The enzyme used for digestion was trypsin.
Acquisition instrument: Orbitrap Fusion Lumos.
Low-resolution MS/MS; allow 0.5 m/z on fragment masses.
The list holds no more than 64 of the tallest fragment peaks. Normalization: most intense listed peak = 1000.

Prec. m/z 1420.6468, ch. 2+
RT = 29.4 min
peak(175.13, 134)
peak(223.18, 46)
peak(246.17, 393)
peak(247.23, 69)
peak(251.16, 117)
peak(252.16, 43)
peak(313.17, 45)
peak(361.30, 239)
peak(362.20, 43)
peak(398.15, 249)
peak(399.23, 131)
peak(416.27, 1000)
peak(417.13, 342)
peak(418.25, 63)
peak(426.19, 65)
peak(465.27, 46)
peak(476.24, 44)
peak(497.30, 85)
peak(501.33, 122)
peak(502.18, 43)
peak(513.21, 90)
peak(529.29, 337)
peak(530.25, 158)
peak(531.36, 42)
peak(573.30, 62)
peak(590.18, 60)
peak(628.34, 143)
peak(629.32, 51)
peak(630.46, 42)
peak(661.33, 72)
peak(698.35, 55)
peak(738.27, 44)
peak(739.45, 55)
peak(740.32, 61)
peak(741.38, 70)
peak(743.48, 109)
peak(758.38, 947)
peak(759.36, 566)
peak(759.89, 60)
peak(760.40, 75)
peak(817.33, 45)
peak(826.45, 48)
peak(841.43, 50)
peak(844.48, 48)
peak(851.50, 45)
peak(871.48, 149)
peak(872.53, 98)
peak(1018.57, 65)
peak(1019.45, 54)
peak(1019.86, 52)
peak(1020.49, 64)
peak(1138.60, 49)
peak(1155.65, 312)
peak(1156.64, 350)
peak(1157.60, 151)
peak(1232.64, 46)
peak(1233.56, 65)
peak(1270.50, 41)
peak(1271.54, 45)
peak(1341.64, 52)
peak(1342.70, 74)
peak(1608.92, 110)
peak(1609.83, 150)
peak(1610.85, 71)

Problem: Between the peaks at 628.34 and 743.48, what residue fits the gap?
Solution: A gap of 115.14 fits aspartate (D), residue mass 115.03.

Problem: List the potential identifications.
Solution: MFHIVDTNC[+57.0215]NPGLADHFIPANDDAR, probability 0.99

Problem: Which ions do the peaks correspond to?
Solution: b3 416.27; y7 758.38; y7 isotope 759.36; y2 246.17; y21++ 1156.64; b3 isotope 417.13; b4 529.29; y10 1155.65; b3-H2O 398.15; y3 361.30; b4 isotope 530.25; y8 871.48; b5 628.34; y1 175.13; a4 501.33; a2 251.16; y15 1608.92; b6 743.48; y8 isotope 872.53; y6 661.33; y7-NH3 741.38; y9 1018.57; y5-NH3 573.30; y7-H2O 740.32; y5 590.18; y12 1341.64; b5 isotope 629.32; y10-NH3 1138.60; b7 844.48; b7-H2O 826.45; b10 1232.64; y4 476.24; y3 isotope 362.20; y11 1270.50

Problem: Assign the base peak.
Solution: m/z 416.27 corresponds to b3, i.e. the first 3 residues (MFH), charge 1+.

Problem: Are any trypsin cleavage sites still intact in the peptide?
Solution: Zero missed sites.

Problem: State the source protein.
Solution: Putative ribosomal protein uS2-like (rps2-2, Q8HUH1), residues 153 to 177 (shared; other genes: 1).